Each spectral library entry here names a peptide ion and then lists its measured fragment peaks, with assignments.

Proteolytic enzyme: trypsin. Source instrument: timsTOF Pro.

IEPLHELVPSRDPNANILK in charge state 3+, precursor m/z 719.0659
267.103(1.8) / 362.169(2.8) / 380.193(1.8) = internal LHE / 416.119(1.8) / 416.193(2.3) /
432.225(1.5) / 471.203(1.9) / 477.243(2.3) = internal EPLH / 479.258(4.0) = internal HELV / 492.192(1.7) /
499.479(1.6) / 512.468(1.6) / 521.293(1.7) / 534.760(2.3) / 535.254(1.5) /
537.873(1.8) / 541.258(2.2) / 562.332(1.5) / 568.898(2.2) / 570.150(1.5) /
573.808(2.3) / 583.000(2.5) / 585.509(1.8) / 594.971(1.5) / 597.302(1.9) /
599.753(1.7) / 606.673(2.0) / 608.798(1.6) / 609.337(3.9) / 612.838(6.1) = y11++ /
617.438(2.4) / 619.684(2.0) / 621.397(2.5) / 629.945(2.0) / 638.376(1.7) /
643.282(2.4) / 645.602(1.6) / 651.068(1.6) / 652.058(2.8) / 652.335(2.2) /
654.004(2.2) / 665.829(2.8) / 669.366(2.0) / 678.351(2.1) / 682.382(1.5) /
689.390(2.1) / 689.410(2.4) / 693.870(2.8) = b12++ / 702.701(2.0) / 712.216(1.8) /
713.705(1.8) / 713.982(2.4) / 723.260(1.7) / 723.378(2.5) / 727.358(1.9) /
727.663(1.8) / 728.952(2.3) / 739.381(2.2) / 748.727(1.5) / 762.385(2.6) /
767.354(1.6) / 769.458(5.0) = y7 / 778.899(3.0) / 783.927(4.5) / 813.938(1.9) /
827.909(2.0) / 832.275(1.8) / 833.457(1.8) / 852.406(1.5) / 883.953(2.2) /
884.482(2.3) = y8 / 903.039(3.1) / 907.423(2.0) / 908.505(2.9) = y16++ / 919.093(1.8) /
935.423(1.5) / 935.505(1.7) / 938.476(4.0) / 948.494(2.6) = b17++ / 982.435(1.5) /
1000.518(1.5) / 1006.552(1.8) / 1013.564(2.3) / 1022.060(2.5) / 1050.440(1.8) /
1080.560(1.7) / 1093.551(2.1) / 1096.575(2.2) / 1195.601(1.5) / 1225.671(2.3) /
1436.824(4.6) = y13 / 1565.852(16.2) = y14 / 1653.877(5.0) / 1702.919(24.0) = y15 / 1782.899(10.1) = b16 /
1895.022(9.4) = y17-H2O / 1913.050(100.0) = y17 / 2024.091(18.1) = y18-H2O / 2042.082(10.4) = y18 / 2154.728(4.6)
Estimated confidence: 0.99

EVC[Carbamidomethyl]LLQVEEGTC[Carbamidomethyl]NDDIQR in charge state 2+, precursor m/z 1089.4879
303.175(2.2) = y2 / 389.151(1.0) = b3 / 389.166(1.3) / 502.228(3.6) = b4 / 531.289(1.4) = y4 /
597.307(3.3) = b5-H2O / 615.311(6.2) = b5 / 646.312(1.4) = y5 / 725.358(1.7) = b6-H2O / 743.376(7.0) = b6 /
760.353(2.1) = y6 / 782.835(1.0) / 796.441(1.2) / 842.440(12.5) = b7 / 920.387(4.7) = y7 /
967.421(1.3) / 971.481(3.8) = b8 / 1024.442(1.2) / 1078.452(4.1) = y9 / 1081.965(1.9) /
1082.017(2.0) / 1082.494(1.7) / 1100.526(4.8) = b9 / 1207.503(2.1) = y10 / 1336.538(7.7) = y11 /
1435.604(2.2) = y12 / 1949.856(9.7) = y16 / 2043.868(1.8) / 2141.961(4.3) / 2159.952(12.6) /
2177.969(100.0) = precursor / 2178.892(3.6) / 2180.847(2.2)
Estimated confidence: 0.99

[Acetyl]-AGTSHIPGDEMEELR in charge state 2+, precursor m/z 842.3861
441.239(1.3) / 468.220(3.8) = a5 / 478.201(6.5) = b5-H2O / 496.212(25.2) = b5 / 581.302(6.0) = a6 /
598.816(2.6) / 609.297(33.0) = b6 / 616.291(2.1) / 616.789(2.1) / 664.312(1.1) /
672.313(1.1) / 677.328(2.1) = y5 / 679.328(1.2) / 720.812(2.4) / 775.315(1.4) /
788.387(1.0) / 802.333(1.9) / 806.365(2.0) = y6 / 810.844(1.5) / 825.315(1.1) /
825.885(1.0) / 828.350(1.0) / 833.887(4.1) / 834.838(1.4) / 844.402(2.5) /
878.395(1.4) = b9 / 978.425(1.3) = y8 / 1007.442(2.1) = b10 / 1075.466(47.6) = y9 / 1188.554(4.7) = y10 /
1196.625(1.1) / 1232.576(1.7) / 1412.646(4.9) = y12 / 1451.540(1.3) / 1570.714(2.6) = y14 /
1582.680(1.6) / 1665.666(3.5) / 1665.848(1.9) / 1683.758(100.0) = precursor / 1683.849(5.5) /
1684.680(13.4)
Estimated confidence: 0.99